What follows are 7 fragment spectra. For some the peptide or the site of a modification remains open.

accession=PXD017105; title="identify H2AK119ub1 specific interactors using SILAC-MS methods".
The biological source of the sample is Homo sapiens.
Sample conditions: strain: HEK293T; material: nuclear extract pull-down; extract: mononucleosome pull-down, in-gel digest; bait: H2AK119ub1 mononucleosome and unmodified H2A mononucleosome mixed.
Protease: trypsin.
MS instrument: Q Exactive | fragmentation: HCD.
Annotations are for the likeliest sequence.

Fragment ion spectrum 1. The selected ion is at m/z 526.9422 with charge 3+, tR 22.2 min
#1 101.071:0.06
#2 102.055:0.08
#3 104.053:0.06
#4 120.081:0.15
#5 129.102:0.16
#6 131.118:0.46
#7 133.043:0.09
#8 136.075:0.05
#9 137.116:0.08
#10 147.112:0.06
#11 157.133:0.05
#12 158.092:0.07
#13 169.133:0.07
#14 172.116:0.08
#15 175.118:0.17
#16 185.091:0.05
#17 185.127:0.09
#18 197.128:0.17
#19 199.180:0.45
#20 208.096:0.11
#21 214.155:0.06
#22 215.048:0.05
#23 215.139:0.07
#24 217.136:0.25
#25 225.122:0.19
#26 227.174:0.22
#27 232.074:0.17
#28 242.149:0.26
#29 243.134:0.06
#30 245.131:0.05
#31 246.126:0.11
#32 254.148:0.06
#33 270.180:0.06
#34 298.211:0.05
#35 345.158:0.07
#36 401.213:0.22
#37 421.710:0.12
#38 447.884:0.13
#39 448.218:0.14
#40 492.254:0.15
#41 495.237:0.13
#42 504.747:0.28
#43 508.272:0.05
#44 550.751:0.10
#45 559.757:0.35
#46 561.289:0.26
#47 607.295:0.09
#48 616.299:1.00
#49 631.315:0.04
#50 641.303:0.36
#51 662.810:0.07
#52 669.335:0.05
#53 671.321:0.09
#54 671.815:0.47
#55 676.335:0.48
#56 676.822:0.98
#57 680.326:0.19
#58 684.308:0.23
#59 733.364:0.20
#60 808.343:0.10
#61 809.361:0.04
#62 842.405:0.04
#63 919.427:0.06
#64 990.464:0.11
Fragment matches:
185.13	y(1) +R(+10.01)
242.15	y(2) +G
684.31	y(6)
504.75	y(9)++ +ASR(+10.01)
561.29	y(10)++ +I
641.30	y(11)++ +C(+57.02)
676.82	y(12)++ +A
733.36	y(13)++ +L
227.17	b(2) +LL
298.21	b(3) +A
669.34	b(12)++
225.12	y(2)-NH3
199.18	a(2)
345.16	int(LAC(+57.02))
101.07	immonium Q
133.04	immonium C(cam)
Top candidate: LLAC(+57.02)IASR(+10.01)PGQC(+57.02)GR(+10.01)
Conf.: 99%
Alternatives: none found
Modifications: carbamidomethylation on C4, a heavy SILAC label on R8, carbamidomethylation on C12 and a heavy SILAC label on R14; Matched intensity: 35%; Cleavages seen: 8 of 13; From protein: Small ribosomal subunit protein eS8 (RPS8, P62241); Protein positions: 171-184; Taxon: Homo sapiens; Measured neutral mass: 1577.805 Da

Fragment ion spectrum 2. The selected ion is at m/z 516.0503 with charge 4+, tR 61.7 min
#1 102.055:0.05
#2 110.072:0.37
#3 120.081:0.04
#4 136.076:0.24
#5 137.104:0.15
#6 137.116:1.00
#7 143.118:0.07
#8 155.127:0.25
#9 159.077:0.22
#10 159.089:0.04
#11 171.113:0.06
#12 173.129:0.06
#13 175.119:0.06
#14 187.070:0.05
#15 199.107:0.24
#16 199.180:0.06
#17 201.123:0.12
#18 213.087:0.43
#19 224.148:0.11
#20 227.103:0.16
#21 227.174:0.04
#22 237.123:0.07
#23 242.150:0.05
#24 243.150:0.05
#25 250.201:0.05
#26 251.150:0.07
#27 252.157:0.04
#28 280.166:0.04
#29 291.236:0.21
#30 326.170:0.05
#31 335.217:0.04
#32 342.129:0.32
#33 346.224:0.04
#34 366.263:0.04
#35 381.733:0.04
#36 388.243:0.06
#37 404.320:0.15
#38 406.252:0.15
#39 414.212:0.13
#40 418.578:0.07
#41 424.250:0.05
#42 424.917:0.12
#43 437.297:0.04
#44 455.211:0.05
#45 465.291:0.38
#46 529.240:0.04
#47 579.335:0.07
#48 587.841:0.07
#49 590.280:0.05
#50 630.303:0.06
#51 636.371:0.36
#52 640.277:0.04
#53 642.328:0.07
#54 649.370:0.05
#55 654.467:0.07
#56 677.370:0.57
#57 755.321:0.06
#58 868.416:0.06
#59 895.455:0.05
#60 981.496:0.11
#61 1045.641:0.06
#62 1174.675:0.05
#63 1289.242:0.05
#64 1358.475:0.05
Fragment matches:
155.13	y(1) +K(+8.01)
291.24	y(2) +K(+8.01)
404.32	y(3) +I
654.47	y(5) +HL
1045.64	y(8) +DLY
1174.68	y(9) +E
587.84	y(9)++
636.37	y(10)++ +P
224.15	b(2) +SK(+8.01)
465.29	b(5) +GLA
677.37	b(7) +PD
137.12	y(1)-H2O
579.34	y(9)-NH3++
437.30	a(5)
242.15	int(GLA)
326.17	int(PDL)
342.13	int(PED)
414.21	int(LYH)
455.21	int(DLPE)
529.24	int(DLYH)
102.06	immonium E
110.07	immonium H
136.08	immonium Y
Top candidate: SK(+8.01)GLAPDLPEDLYHLIK(+8.01)K(+8.01)
Conf.: 99%
Alternatives: none found
Modifications: a heavy SILAC label on K2, a heavy SILAC label on K17 and a heavy SILAC label on K18; Matched intensity: 58%; Cleavages seen: 10 of 17; From protein: Small ribosomal subunit protein uS15 (RPS13, P62277); Protein positions: 77-94; Taxon: Homo sapiens; Measured neutral mass: 2060.172 Da

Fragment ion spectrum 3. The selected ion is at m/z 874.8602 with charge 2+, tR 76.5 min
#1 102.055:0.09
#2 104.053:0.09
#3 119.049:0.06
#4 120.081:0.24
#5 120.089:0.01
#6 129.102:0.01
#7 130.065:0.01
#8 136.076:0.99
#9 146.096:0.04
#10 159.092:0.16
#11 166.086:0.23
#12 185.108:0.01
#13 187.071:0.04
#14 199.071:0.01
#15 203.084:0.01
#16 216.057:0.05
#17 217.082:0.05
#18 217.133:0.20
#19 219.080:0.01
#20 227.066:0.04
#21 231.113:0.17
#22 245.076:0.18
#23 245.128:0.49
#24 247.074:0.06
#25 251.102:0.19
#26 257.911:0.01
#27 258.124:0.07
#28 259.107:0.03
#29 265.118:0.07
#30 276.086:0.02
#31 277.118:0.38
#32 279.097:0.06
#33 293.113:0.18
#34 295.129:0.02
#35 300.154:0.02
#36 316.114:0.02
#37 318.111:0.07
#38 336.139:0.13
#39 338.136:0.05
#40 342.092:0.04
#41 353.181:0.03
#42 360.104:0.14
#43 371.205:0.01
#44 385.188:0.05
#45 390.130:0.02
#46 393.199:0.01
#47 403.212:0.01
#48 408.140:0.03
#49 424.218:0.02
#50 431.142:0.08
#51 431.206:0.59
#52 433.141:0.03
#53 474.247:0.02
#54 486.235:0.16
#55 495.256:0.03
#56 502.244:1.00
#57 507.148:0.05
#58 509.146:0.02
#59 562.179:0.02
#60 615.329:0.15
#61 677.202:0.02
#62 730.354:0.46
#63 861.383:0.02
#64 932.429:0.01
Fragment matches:
166.09	y(1) +F
295.13	y(2) +E
245.13	b(2) +(+26.02)-FA
431.21	b(3) +W
502.24	b(4) +A
615.33	b(5) +I
730.35	b(6) +D
932.43	b(8) +MA
277.12	y(2)-H2O
146.10	a(1)
217.13	a(2)
403.21	a(3)
474.25	a(4)
187.07	int(AD)
203.08	int(MA)
217.08	int(DE-CO)
219.08	int(DM-CO)
227.07	int(DE-H2O)
245.08	int(DE)
247.07	int(DM)
251.10	int(DY-CO)
258.12	int(AW)
265.12	int(YE-CO)
279.10	int(DY)
293.11	int(YE)
300.15	int(AID)
316.11	int(ADE)
318.11	int(DMA)
342.09	int(DED-H2O)
360.10	int(DED)
371.21	int(WAI)
390.13	int(EDY-H2O)
408.14	int(EDY)
431.14	int(ADED)
433.14	int(DMAD)
486.24	int(WAID)
102.06	immonium E
104.05	immonium M
120.08	immonium F
136.08	immonium Y
159.09	immonium W
Top candidate: (+26.02)-FAWAIDMADEDYEF
Conf.: 90%
Alternatives: none found
Modifications: an acetaldehyde adduct on the N-terminus; Matched intensity: 89%; Cleavages seen: 8 of 13; From protein: DNA topoisomerase 1 (TOP1, P11387); Protein positions: 752-765; Taxon: Homo sapiens; Measured neutral mass: 1747.706 Da

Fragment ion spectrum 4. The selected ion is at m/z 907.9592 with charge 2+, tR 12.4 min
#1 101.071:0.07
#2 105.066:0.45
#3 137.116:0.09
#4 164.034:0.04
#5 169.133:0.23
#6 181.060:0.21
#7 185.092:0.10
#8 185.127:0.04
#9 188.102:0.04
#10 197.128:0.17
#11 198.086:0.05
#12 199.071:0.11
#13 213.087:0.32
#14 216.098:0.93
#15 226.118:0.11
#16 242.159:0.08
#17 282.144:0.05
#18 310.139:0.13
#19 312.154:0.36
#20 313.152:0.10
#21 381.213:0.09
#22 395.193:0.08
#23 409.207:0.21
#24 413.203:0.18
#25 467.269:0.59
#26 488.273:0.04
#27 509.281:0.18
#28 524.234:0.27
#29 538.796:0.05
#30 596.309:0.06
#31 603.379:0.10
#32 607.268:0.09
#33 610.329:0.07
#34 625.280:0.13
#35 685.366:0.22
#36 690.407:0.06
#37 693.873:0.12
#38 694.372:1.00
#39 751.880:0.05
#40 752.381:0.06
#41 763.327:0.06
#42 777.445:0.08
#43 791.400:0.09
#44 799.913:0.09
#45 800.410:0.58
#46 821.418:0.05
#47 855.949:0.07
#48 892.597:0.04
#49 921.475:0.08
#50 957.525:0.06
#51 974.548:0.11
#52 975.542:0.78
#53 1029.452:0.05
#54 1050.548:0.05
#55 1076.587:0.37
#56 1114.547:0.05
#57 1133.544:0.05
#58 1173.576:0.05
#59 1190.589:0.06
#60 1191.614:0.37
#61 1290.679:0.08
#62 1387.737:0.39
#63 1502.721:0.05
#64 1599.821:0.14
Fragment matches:
242.16	y(2) +SK(+8.01)
467.27	y(4) +PQ
603.38	y(5) +K(+8.01)
690.41	y(6) +S
777.45	y(7) +S
975.54	y(9) +PT
488.27	y(9)++
1076.59	y(10) +T
538.80	y(10)++
1191.61	y(11) +D
596.31	y(11)++
1290.68	y(12) +V
1387.74	y(13) +P
694.37	y(13)++
751.88	y(14)++ +D
1599.82	y(15) +P
800.41	y(15)++
216.10	b(2) +SQ
313.15	b(3) +P
137.12	y(1)-H2O
957.53	y(9)-H2O
685.37	y(13)-H2O++
791.40	y(15)-H2O++
198.09	b(2)-H2O
199.07	b(2)-NH3
607.27	b(6)-NH3
188.10	a(2)
169.13	int(PV-CO)
185.09	int(PD-CO)
197.13	int(PV)
213.09	int(PD)
226.12	int(QP)
310.14	int(PDP)
312.15	int(DPV)
409.21	int(PDPV)
413.20	int(PVDT)
509.28	int(PTSSK(+8.01))
524.23	int(PDPVD)
625.28	int(PDPVDT)
101.07	immonium Q
752.38	y(14)++ M+1
Top candidate: SQPDPVDTPTSSK(+8.01)PQSK(+8.01)
Conf.: 99%
Alternatives: none found
Modifications: a heavy SILAC label on K13 and a heavy SILAC label on K17; Matched intensity: 82%; Cleavages seen: 12 of 16; From protein: Proliferation marker protein Ki-67 (MKI67, P46013); Protein positions: 1496-1512; Taxon: Homo sapiens; Measured neutral mass: 1813.904 Da

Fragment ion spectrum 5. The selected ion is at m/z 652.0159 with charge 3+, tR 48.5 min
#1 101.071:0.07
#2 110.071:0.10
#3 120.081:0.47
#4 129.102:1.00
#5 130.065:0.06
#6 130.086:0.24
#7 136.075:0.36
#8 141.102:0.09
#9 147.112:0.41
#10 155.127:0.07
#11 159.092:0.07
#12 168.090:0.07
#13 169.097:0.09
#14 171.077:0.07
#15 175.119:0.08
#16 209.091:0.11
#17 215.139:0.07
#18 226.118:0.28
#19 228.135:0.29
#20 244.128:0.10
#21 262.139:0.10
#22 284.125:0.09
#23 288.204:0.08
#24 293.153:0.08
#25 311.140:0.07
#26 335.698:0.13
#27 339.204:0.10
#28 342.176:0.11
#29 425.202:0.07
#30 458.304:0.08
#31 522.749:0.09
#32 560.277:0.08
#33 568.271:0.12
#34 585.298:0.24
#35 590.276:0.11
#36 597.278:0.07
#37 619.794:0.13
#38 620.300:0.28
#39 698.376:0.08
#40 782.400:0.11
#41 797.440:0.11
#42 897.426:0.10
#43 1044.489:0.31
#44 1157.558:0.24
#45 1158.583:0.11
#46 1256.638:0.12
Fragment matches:
147.11	y(1) +K
262.14	y(2) +D
425.20	y(3) +Y
597.28	y(5) +AT
782.40	y(6) +K(+57.02)
897.43	y(7) +D
1044.49	y(8) +F
522.75	y(8)++
1157.56	y(9) +L
1256.64	y(10) +V
244.13	b(2) +DK
585.30	b(5) +LNN
293.15	b(5)++
698.38	b(6) +L
797.44	b(7) +V
129.10	y(1)-H2O
130.09	y(1)-NH3
226.12	b(2)-H2O
339.20	b(3)-H2O
568.27	b(5)-NH3
228.14	int(LN)
342.18	int(LNN)
120.08	immonium F
136.08	immonium Y
Top candidate: DKLNNLVLFDK(+57.02)ATYDK
Conf.: 70%
Alternatives: DKLNNLVLFD(+57.02)KATYDK, probability 5%; anything else, probability 25%
These differ only in where the modification sits.
Measured neutral mass: 1953.026 Da

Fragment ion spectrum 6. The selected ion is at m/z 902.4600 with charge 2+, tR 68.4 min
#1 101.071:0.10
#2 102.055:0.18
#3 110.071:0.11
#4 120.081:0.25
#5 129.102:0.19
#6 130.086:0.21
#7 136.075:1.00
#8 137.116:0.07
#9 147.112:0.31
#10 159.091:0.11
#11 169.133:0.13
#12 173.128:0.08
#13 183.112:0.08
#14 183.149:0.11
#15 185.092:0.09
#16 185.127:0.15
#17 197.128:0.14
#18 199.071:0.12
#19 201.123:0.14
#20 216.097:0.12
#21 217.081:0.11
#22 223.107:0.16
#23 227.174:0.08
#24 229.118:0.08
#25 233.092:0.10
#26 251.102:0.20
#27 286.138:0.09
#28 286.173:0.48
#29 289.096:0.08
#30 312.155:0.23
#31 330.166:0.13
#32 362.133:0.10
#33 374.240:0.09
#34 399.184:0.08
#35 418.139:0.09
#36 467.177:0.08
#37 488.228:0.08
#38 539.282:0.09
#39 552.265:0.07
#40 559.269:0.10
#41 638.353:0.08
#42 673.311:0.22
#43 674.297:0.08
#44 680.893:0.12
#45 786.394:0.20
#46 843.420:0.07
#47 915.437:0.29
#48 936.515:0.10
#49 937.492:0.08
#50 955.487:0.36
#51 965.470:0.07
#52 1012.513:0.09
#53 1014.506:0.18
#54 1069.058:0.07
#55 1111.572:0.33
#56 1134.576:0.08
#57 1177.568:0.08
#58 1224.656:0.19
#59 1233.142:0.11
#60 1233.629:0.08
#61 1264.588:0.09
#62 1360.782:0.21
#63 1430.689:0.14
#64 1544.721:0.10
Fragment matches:
147.11	y(1) +K
374.24	y(3) +NI
955.49	y(8)
1111.57	y(10) +GV
1224.66	y(11) +L
251.10	b(2) +YS
467.18	b(4) +ES
1430.69	b(13)
1544.72	b(14) +N
129.10	y(1)-H2O
130.09	y(1)-NH3
233.09	b(2)-H2O
362.13	b(3)-H2O
223.11	a(2)
312.16	int(ESL-H2O)
330.17	int(ESL)
102.06	immonium E
136.08	immonium Y
Top candidate: YSESLLGVPIAYDNIK, carrying a sodium ion in place of a proton (+21.982 Da) at an undetermined site
Conf.: 90%
Alternatives: none found
From protein: DNA-directed RNA polymerase I subunit RPA43 (POLR1F, Q3B726); Protein positions: 82-97; Taxon: Homo sapiens; Measured neutral mass: 1802.905 Da

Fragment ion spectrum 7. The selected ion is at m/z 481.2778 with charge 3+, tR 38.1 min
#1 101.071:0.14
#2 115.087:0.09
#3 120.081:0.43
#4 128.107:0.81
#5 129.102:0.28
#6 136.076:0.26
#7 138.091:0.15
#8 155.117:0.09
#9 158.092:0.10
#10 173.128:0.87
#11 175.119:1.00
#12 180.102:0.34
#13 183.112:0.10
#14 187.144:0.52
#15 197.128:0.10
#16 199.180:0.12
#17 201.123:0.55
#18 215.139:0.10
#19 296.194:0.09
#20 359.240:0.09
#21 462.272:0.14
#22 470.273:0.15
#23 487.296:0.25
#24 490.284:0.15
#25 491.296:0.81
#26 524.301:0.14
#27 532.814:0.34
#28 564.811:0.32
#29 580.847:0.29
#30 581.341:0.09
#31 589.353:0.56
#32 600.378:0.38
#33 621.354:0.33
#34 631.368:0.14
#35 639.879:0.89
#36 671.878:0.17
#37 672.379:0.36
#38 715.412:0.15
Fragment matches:
175.12	y(1) +R
359.24	y(3) +LA
487.30	y(4) +Q
600.38	y(5) +I
715.41	y(6) +D
564.81	y(9)++ +MPK(+57.02)
621.35	y(10)++ +I
671.88	y(11)++ +T
201.12	b(2) +VT
158.09	y(1)-NH3
470.27	y(4)-NH3
490.28	y(8)-H2O++
183.11	b(2)-H2O
296.19	b(3)-H2O
173.13	a(2)
187.14	int(TI-CO)
197.13	int(TI-H2O)
215.14	int(TI)
101.07	immonium Q
Top candidate: VTIMPK(+57.02)DIQLAR
Conf.: 45%
Alternatives: VTIM(+57.02)PKDIQLAR, probability 25%; anything else, probability 30%
These differ only in where the modification sits.
Measured neutral mass: 1440.812 Da